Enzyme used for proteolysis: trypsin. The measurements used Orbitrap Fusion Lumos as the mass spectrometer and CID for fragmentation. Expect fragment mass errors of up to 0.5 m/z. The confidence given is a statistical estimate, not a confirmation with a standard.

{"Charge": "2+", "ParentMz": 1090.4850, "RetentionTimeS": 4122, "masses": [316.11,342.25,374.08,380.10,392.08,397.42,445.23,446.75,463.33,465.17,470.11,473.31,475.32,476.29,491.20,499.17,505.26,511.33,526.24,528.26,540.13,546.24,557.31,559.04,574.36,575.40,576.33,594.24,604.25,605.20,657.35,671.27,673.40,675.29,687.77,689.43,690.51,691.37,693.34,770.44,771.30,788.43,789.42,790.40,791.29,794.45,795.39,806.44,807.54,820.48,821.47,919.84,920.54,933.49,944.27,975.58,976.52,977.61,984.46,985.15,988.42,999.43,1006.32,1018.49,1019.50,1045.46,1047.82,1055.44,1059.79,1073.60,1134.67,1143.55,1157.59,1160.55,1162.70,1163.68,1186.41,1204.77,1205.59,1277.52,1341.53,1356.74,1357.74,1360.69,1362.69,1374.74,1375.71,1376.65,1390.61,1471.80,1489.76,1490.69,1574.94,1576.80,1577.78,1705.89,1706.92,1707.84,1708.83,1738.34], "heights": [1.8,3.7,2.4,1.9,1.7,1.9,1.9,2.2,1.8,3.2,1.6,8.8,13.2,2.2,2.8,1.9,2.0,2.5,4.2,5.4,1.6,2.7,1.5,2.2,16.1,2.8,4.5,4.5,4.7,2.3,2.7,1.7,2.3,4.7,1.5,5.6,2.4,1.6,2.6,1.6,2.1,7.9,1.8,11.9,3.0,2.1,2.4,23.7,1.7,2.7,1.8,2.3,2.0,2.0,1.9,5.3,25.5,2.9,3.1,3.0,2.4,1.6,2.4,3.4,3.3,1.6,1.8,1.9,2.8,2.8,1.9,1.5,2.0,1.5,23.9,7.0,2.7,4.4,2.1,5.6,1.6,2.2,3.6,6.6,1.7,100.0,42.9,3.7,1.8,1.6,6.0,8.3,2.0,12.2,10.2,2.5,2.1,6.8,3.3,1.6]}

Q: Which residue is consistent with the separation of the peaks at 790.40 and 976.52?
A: With a residue mass of 186.08, tryptophan (W) matches the gap of 186.12.

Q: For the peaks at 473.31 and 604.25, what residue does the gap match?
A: Between the peaks lies a gap of 130.94, matching methionine (M), for which the residue mass is 131.04.

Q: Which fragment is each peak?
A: y3+ 475.32 | y4+ 574.36 | y5+ 689.43 | y6+ 790.40 | y7+ 976.52 | y8+ 1162.70 | y10+ 1374.74 | y11+ 1489.76 | y12+ 1576.80 | y13+ 1707.84 | y15++ 984.46 | b3+ 342.25 | b4+ 473.31 | b5+ 604.25 | b7+ 806.44 | b9+ 1018.49 | b14+ 1705.89 | y10-H2O+ 1356.74 | y10-NH3+ 1357.74 | b6-H2O+ 673.40 | b7-H2O+ 788.43 | a5+ 576.33 | y3+ isotope 476.29 | y4+ isotope 575.40 | b5+ isotope 605.20 | y5+ isotope 690.51 | b7-H2O+ isotope 789.42 | y6+ isotope 791.29 | b7+ isotope 807.54 | y7+ isotope 977.61 | y8+ isotope 1163.68 | y10+ isotope 1375.71 | y12+ isotope 1577.78 | b14+ isotope 1706.92 | y13+ isotope 1708.83

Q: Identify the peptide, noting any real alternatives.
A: VIEMMSDPDWWTDVYHR - 99%

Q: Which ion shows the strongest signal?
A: Assignment for m/z 1374.74: y10+, i.e. the last 10 residues (PDWWTDVYHR), charge 1+.

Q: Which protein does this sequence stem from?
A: DUF2505 domain-containing protein (L860_03615, A0A9X5LUC2), residues 16 to 32.

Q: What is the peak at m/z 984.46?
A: m/z 984.46 is assigned as y15++, that is, the last 15 residues (EMMSDPDWWTDVYHR), charge 2+.